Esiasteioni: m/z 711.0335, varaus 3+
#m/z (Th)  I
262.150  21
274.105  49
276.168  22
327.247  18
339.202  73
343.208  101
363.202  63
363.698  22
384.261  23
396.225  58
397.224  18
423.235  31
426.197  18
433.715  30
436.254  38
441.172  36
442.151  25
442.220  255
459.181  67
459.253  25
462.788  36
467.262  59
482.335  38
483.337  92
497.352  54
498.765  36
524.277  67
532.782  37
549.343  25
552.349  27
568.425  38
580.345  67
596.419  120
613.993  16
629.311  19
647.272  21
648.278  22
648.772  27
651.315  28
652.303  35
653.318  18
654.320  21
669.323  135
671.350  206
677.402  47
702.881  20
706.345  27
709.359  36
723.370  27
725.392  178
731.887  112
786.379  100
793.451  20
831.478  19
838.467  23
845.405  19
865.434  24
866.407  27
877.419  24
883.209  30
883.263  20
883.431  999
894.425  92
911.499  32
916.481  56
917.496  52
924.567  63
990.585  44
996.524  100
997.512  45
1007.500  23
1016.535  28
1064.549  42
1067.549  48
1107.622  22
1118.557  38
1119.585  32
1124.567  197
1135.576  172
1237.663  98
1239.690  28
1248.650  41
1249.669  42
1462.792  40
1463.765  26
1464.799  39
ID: GQSGEPLPQLGALPDFTFTR (0.99)
Monoisotopic mass: 2130.0746 Da
Precursor mass error: +1.9 ppm
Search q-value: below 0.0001
Fragment ions: 274.11 = int SGE, 276.17 = y2, 339.20 = int LPQ, 396.23 = int PQLG, 423.24 = y3, 436.25 = int PLPQ, 441.17 = b5-18, 442.15 = b5-17, 442.22 = y7^2, 459.18 = b5, 467.26 = int PQLGA, 498.77 = y8^2, 524.28 = y4, 549.34 = int PLPQL, 580.35 = int PQLGAL, 651.32 = b7-18, 652.30 = b7-17, 654.32 = y5-17, 669.32 = b7, 671.35 = y5, 723.37 = y13-17^2, 731.89 = y13^2, 786.38 = y6, 865.43 = y7-18, 866.41 = y7-17, 877.42 = b9-17, 883.43 = y7, 894.43 = b9, 996.52 = y8, 1007.50 = b10, 1064.55 = b11, 1067.55 = y9, 1118.56 = b12-17, 1124.57 = y10, 1135.58 = b12, 1237.66 = y11, 1248.65 = b13, 1462.79 = y13

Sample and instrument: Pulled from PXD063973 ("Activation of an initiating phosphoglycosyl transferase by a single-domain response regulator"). Biological source: Myxococcus xanthus DK 1622. Sample conditions: strain: DK1622 background; material: cells. Enzyme used for proteolysis: trypsin. Instrument: Orbitrap Exploris 480 (fragmentation by HCD).